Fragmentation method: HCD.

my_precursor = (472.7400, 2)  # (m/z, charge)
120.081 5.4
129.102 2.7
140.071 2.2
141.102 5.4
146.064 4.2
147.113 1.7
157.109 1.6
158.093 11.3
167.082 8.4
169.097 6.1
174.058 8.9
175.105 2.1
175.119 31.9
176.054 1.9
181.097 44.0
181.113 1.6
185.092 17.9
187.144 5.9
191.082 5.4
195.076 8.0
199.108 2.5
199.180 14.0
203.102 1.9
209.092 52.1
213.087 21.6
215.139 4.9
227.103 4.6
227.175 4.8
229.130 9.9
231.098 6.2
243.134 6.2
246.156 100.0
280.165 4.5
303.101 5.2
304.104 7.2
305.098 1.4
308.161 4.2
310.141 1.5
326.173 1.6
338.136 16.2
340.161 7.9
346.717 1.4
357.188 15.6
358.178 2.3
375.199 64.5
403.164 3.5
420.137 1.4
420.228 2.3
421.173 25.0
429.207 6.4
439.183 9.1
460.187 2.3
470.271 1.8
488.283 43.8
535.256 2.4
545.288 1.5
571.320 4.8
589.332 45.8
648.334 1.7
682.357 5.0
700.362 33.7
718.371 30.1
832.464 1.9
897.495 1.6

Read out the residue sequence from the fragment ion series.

Neutral precursor mass: 943.465 Da, from m/z 472.7400 at charge 2+.

For the y series, read from the C-terminus and start from water plus a proton (19.018):
y1 175.119: +156.101 = R
y2 246.156: +71.037 = A
y3 375.199: +129.043 = E
y4 488.283: +113.084 = L/I
y5 589.332: +101.049 = T
y6 718.371: +129.039 = E
From the last y ion to the whole peptide (MH+): 226.10 = maybe E + P; order not shown

Combined: [226.10 Da]ETLEAR. These steps give only the mass of each gap. L = Leu or Ile.

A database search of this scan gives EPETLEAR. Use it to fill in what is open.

226.10 = EP (calculated 226.095)
The peptide's calculated mass is 943.461 Da.

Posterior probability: 99%
Ion assignments: 157.109 -> y1-H2O; 158.093 -> y1-NH3; 175.119 -> y1; 187.144 -> int. TL-CO; 199.108 -> a2; 203.102 -> int. ET-CO; 209.092 -> b2-H2O; 213.087 -> int. ET-H2O; 215.139 -> int. TL; 227.103 -> b2; 229.130 -> y2-NH3; 231.098 -> int. ET; 243.134 -> int. LE; 246.156 -> y2; 338.136 -> b3-H2O; 357.188 -> y3-H2O; 375.199 -> y3; 439.183 -> b4-H2O; 470.271 -> y4-H2O; 488.283 -> y4; 571.320 -> y5-H2O; 589.332 -> y5; 700.362 -> y6-H2O; 718.371 -> y6